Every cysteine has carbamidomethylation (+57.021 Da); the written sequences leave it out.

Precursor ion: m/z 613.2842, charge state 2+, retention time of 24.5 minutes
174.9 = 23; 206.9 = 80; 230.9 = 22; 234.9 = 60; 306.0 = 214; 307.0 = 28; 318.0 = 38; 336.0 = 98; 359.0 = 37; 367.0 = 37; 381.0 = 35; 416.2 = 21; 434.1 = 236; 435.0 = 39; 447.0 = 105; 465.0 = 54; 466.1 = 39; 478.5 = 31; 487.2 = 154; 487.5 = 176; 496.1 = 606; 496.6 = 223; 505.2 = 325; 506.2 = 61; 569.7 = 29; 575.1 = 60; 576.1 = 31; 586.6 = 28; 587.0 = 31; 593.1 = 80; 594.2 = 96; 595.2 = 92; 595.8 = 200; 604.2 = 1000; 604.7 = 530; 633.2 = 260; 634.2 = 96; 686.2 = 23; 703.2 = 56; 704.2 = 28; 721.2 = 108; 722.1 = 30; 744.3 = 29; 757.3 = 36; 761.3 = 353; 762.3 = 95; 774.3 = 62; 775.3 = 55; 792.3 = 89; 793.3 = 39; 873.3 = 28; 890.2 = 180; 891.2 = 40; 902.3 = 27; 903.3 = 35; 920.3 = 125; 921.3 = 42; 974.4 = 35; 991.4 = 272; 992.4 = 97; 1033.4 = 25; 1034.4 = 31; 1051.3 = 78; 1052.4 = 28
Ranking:
1. SFTEQQAQMR (confident, 99%)
Monoisotopic mass: 1224.5557 Da
Backbone bonds with an ion: 9 of 9
Residues whose order the peaks leave open: none
Peak annotations: 174.9 = y1 | 206.9 = a2 | 234.9 = b2 | 306.0 = y2 | 318.0 = b3-H2O | 336.0 = b3 | 381.0 = y6++ | 416.2 = y3-H2O | 434.1 = y3 | 435.0 = y3 isotope | 447.0 = b4-H2O | 465.0 = b4 | 487.2 = y4-H2O | 496.1 = y8++ | 505.2 = y4 | 506.2 = y4 isotope | 569.7 = y9++ | 575.1 = b5-H2O | 593.1 = b5 | 604.2 = p-H2O++ | 633.2 = y5 | 634.2 = y5 isotope | 703.2 = b6-H2O | 721.2 = b6 | 722.1 = b6 isotope | 761.3 = y6 | 762.3 = y6 isotope | 774.3 = b7-H2O | 792.3 = b7 | 793.3 = b7 isotope | 873.3 = y7-NH3 | 890.2 = y7 | 891.2 = y7 isotope | 902.3 = b8-H2O | 903.3 = b8-NH3 | 920.3 = b8 | 921.3 = b8 isotope | 991.4 = y8 | 992.4 = y8 isotope | 1033.4 = b9-H2O | 1034.4 = b9-NH3 | 1051.3 = b9 | 1052.4 = b9 isotope

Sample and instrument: Source organism: Rhizobium cf. leguminosarum. Experimental condition: material: whole cell lysate; treatment: sulfoquinovose. Proteins were proteolysed with trypsin. Instrument and fragmentation method: LTQ Orbitrap Elite, CID. Expect fragment mass errors of up to 0.5 m/z.